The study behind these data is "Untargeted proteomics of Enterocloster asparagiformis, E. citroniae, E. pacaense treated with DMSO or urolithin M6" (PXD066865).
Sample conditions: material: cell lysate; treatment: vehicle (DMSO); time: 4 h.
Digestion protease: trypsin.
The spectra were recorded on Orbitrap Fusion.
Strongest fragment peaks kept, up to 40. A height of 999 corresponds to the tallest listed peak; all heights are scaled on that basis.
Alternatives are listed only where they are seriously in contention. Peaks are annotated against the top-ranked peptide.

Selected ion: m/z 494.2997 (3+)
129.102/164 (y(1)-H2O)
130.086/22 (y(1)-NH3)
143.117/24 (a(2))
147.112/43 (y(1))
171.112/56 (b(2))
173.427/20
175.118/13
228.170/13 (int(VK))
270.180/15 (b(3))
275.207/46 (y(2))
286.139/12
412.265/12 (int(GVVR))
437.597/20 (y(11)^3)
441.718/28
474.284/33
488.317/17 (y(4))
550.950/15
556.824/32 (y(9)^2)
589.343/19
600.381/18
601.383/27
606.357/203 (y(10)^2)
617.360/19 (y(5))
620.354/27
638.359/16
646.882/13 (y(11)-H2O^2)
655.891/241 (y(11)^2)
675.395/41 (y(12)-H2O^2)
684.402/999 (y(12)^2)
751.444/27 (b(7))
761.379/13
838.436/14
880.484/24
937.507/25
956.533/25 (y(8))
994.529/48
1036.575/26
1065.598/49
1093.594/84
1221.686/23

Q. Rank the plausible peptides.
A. LGVVRPEIENVKK
Confidence: 99%
Alternatives: none